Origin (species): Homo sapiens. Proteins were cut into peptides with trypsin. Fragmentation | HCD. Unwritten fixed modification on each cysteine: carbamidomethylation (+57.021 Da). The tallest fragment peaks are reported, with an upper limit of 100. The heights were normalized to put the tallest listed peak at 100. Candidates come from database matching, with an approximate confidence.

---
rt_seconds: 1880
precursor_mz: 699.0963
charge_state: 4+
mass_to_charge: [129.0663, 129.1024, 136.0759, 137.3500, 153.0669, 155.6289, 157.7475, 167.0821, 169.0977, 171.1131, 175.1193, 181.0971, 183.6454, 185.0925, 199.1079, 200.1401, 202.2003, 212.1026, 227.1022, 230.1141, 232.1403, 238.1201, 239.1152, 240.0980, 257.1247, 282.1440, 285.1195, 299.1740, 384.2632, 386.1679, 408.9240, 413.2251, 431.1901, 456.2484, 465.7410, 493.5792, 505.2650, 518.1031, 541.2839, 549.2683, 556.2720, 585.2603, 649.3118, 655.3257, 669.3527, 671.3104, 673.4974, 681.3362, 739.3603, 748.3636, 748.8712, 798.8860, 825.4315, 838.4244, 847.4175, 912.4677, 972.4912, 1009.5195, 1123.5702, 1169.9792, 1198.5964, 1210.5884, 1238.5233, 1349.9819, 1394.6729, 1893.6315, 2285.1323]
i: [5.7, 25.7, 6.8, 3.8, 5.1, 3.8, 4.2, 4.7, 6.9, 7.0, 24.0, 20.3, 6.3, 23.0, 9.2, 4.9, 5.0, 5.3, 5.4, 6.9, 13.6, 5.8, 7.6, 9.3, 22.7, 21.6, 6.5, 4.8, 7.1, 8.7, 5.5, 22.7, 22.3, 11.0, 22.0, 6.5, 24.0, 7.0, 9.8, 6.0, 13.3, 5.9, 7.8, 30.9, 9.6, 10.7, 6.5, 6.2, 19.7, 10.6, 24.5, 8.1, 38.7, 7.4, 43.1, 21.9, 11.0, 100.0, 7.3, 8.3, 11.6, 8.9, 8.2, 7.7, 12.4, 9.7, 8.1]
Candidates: {"SSQQPAASTQLPTTPSSNPSGLNQHTR with an M+1 precursor": "90%"}
Monoisotopic mass: 2791.3485 Da; Cleavages seen: 15 of 26; Residues whose order the peaks leave open: S1-Q4, P5-L11, G21-L22, H25-T26
Marked peaks: 167.0821 [internal PS-H2O] | 169.0977 [internal PA] | 171.1131 [internal GL] | 175.1193 [y1] | 181.0971 [y4+++] | 185.0925 [internal PS] | 199.1079 [internal PT] | 212.1026 [internal NP] | 230.1141 [internal TQ] | 239.1152 [internal HT] | 257.1247 [internal QQ] | 285.1195 [b3-H2O] | 386.1679 [internal PSSN] | 413.2251 [y3] | 431.1901 [b4] | 505.2650 [y9++] | 541.2839 [y4] | 556.2720 [internal PAASTQ] | 649.3118 [y12++] | 655.3257 [y5] | 739.3603 [y14-H2O++] | 748.3636 [y14++] | 748.8712 [y14++ iso1] | 798.8860 [y15++] | 825.4315 [y7] | 838.4244 [y16-H2O++] | 847.4175 [y16++] | 912.4677 [y8] | 1009.5195 [y9] | 1123.5702 [y10] | 1210.5884 [y11] | 1394.6729 [y13]